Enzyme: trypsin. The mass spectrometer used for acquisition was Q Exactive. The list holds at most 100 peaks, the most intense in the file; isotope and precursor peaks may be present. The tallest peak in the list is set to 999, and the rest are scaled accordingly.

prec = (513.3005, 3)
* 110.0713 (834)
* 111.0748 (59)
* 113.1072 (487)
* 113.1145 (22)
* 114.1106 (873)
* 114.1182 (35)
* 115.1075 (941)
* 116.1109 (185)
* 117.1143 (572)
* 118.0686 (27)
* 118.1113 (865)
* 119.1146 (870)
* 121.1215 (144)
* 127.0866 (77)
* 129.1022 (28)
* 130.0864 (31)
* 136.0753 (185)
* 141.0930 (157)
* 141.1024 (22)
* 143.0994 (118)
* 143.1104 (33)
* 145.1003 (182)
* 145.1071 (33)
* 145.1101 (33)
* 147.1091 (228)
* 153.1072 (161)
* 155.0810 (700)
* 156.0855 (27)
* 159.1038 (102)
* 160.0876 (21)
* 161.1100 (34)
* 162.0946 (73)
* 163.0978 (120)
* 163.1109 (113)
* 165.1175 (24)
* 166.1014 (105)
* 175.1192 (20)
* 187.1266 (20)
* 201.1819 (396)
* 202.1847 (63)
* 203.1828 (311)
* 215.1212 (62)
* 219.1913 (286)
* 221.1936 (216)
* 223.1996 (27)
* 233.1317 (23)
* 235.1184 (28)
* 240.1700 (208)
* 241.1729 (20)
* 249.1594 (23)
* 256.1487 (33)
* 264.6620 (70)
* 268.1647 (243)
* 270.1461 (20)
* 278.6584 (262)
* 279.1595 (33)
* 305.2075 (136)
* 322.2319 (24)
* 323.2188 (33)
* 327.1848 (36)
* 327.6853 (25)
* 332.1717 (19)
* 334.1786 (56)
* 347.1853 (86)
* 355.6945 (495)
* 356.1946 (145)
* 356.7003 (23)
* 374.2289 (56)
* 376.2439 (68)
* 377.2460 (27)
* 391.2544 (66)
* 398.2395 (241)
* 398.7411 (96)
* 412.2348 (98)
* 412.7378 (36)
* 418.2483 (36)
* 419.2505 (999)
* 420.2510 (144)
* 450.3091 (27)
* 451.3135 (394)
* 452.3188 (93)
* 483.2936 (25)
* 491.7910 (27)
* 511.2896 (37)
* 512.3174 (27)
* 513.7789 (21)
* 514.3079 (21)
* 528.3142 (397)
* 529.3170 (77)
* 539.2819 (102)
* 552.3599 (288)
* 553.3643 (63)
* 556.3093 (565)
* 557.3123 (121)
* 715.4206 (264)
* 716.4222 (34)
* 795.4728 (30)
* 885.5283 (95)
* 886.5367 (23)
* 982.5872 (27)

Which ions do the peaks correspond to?
451.3135 y1, 552.3599 y2, 715.4206 y3, 885.5283 y5, 982.5872 y6, 491.7910 y6^2, 419.2505 b1, 556.3093 b2, 278.6584 b2^2, 327.1848 b3^2, 355.6945 b4^2, 412.2348 b5^2, 539.2819 b2-NH3, 270.1461 b2-NH3^2, 347.1853 b4-NH3^2, 391.2544 a1, 528.3142 a2, 127.0866 int. PG-CO, 155.0810 int. PG, 235.1184 int. HP, 268.1647 int. PGI, 110.0713 imm H, 136.0753 imm Y, 305.2075 cleaved tag, 113.1072 tag reporter, 113.1145 tag reporter, 114.1106 tag reporter, 114.1182 tag reporter, 115.1075 tag reporter, 116.1109 tag reporter, 117.1143 tag reporter, 118.1113 tag reporter, 119.1146 tag reporter, 121.1215 tag reporter, 111.0748 imm H+i, 156.0855 int. PG+i, 279.1595 b2^2+i, 327.6853 b3^2+i, 356.1946 b4^2+i, 412.7378 b5^2+i, 420.2510 b1+i, 452.3188 y1+i, 529.3170 a2+i, 553.3643 y2+i, 557.3123 b2+i, 716.4222 y3+i, 886.5367 y5+i

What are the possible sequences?
[iTRAQ8plex]-NHPGIYTK[iTRAQ8plex] [confident, 99%]